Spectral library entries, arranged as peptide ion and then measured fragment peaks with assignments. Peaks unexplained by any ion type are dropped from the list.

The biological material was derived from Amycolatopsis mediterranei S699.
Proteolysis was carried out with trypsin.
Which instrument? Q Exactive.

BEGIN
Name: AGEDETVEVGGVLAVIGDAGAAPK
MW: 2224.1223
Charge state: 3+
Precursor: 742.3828
          mz       I(rel)        label
--------------------------------------
     244.165           28           y2
     315.202           10           y3
     443.260            9           y5
     502.180            8           b5
     514.300           25           y6
     629.322            9           y7
     686.343          100           y8
     799.434           68           y9
     831.333            7           b8
     898.493           22          y10
     912.391            7       b9-H2O
     930.407            9           b9
     969.534           10          y11
    1044.444           24          b11
    1143.519           39          b12
END
Chance of being right: 0.99

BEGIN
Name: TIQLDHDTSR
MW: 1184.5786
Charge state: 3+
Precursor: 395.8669
          mz       I(rel)        label
--------------------------------------
      84.045           13 immonium Q-NH3
      86.097           54 immonium L/I
     101.071           19   immonium Q
     110.071           13   immonium H
     175.119           13           y1
     187.144          100           a2
     197.128           14       b2-H2O
     214.155            8   int. IQ-CO
     215.138            7           b2
     242.149            6      int. IQ
     308.145           19         y5^2
     315.202           15           a3
     363.199           19           y3
     365.658            9         y6^2
     422.200            8         y7^2
     477.224           33     y8-H2O^2
     477.719           56     y8-NH3^2
     615.283           17           y5
     730.310           19           y6
     843.397            6           y7
END
Chance of being right: 0.99

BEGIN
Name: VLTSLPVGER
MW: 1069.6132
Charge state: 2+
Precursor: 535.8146
          mz       I(rel)        label
--------------------------------------
      84.045            7 immonium E-H2O
      86.097           73 immonium L/I
     102.055            7   immonium E
     175.119           27           y1
     185.165           68           a2
     197.128            7      int. PV
     201.123            8      int. SL
     213.159           37           b2
     215.140           11      int. LT
     279.155           10         y5^2
     383.228            7       b4-H2O
     477.271            9     y9-H2O^2
     540.276            6       y5-NH3
     557.303          100           y5
     670.391           19           y6
     757.420           36           y7
     858.468           95           y8
     971.544            7           y9
END
Chance of being right: 0.99

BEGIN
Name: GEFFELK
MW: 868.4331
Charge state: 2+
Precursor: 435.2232
          mz       I(rel)        label
--------------------------------------
      84.045           11 immonium E-H2O
      84.081           11 immonium K-NH3
      86.097           60 immonium L/I
     102.055           11   immonium E
     120.081          100   immonium F
     129.102           22       y1-H2O
     130.086            6       y1-NH3
     147.113           32           y1
     159.076           86           a2
     187.071           44           b2
     242.186            7       y2-H2O
     249.122            7   int. EF-CO
     260.196           44           y2
     267.149           22   int. FF-CO
     277.119            9      int. EF
     295.143           31      int. FF
     371.227           12       y3-H2O
     389.241           11           y3
     424.185           27     int. EFF
     536.308           39           y4
     683.378           36           y5
END
Chance of being right: 0.99

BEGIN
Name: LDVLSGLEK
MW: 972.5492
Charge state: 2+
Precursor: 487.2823
          mz       I(rel)        label
--------------------------------------
      72.081           49   immonium V
      86.097          100 immonium L/I
     129.102            2       y1-H2O
     147.113            3           y1
     171.113            3      int. GL
     185.165            7   int. VL-CO
     201.123           20           a2
     213.158            2      int. VL
     229.118           32           b2
     258.145           10       y2-H2O
     276.154            8           y2
     328.186            4           b3
     446.260            8           y4
     533.292           21           y5
     646.375           16           y6
     745.440           10           y7
     860.467            3           y8
END
Chance of being right: 0.99

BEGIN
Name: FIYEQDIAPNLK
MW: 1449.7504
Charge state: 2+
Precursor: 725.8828
          mz       I(rel)        label
--------------------------------------
     101.071            7   immonium Q
     120.081           58   immonium F
     129.102            5       y1-H2O
     136.075           41   immonium Y
     147.113            7           y1
     212.102           10      int. PN
     233.164          100           a2
     244.093            5      int. QD
     260.196            8           y2
     261.159           48           b2
     265.118           17   int. YE-CO
     293.112           21      int. YE
     325.187            8     int. PNL
     374.238            4           y3
     396.222            5    int. IAPN
     421.171            5     int. YEQ
     424.223            6           b3
     454.266            6       y4-NH3
     471.291           89           y4
     536.197            7    int. YEQD
     542.328           35           y5
     655.411           12           y6
     770.439           18           y7
     881.477           10       y8-NH3
     898.495           14           y8
    1027.545            8           y9
    1190.604           10          y10
END
Chance of being right: 0.99